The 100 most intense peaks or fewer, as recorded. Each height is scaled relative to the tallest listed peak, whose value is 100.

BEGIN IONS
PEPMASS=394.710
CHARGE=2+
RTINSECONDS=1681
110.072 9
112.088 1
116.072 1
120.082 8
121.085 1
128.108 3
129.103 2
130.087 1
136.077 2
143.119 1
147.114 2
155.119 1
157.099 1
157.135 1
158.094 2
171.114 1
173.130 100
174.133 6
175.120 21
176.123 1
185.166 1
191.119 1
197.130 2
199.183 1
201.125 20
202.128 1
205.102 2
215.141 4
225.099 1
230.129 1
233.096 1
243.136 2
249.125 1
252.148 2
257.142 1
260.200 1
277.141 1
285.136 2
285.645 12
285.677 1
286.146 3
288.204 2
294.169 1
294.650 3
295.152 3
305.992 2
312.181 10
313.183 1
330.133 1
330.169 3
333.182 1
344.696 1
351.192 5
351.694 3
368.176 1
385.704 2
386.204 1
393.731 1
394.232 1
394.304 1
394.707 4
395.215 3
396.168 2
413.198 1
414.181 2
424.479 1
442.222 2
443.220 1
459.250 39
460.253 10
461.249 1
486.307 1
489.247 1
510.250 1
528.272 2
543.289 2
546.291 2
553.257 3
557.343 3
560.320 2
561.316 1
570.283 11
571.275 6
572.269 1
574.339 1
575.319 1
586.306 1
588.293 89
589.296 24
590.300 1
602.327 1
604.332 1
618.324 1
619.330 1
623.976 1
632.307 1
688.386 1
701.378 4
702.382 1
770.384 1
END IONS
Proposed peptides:
  SLEFHR (0.98)
Modified residues: none
Molecular formula: C35H53N11O10
Calculated monoisotopic mass: 787.3977 Da
From protein: Probable guanine nucleotide exchange factor MCF2L2 (MCF2L2, Q86YR7)
Residues: 426-431
Organism: Homo sapiens
Measured neutral mass: 787.405 Da
Order taken from the database: none
Fragment ions: 173.130 [a2], 588.293 [y4], 459.250 [y3], 589.296 [y4 13C], 175.120 [y1], 201.125 [b2], 285.645 [y4-18^2], 570.283 [y4-18], 312.181 [y2], 460.253 [y3 13C], 110.072 [imm(H)], 120.082 [imm(F)], 174.133 [a2 13C], 351.192 [y5^2], 394.707 [precursor^2], 701.378 [y5], 215.141 [int(LE-28)], 294.650 [y4^2], 351.694 [y5^2 13C], 286.146 [y4-18^2 13C], 330.169 [b3], 295.152 [y4^2 13C], 285.136 [int(FH)], 158.094 [y1-17], 243.136 [int(LE)], 396.168 [int(EFH-18)], 414.181 [int(EFH)], 442.222 [y3-17], 385.704 [precursor-18^2], 702.382 [y5 13C], 294.169 [y2-18], 112.088 [imm(R-17)], 202.128 [b2 13C], 121.085 [imm(F) 13C], 257.142 [int(FH-28)], 386.204 [precursor-18^2 13C], 313.183 [y2 13C], 176.123 [y1 13C], 590.300 [y4 13C2]

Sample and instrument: Sample species: Homo sapiens. Digestion protease: trypsin. The technique used to fragment the peptides was HCD.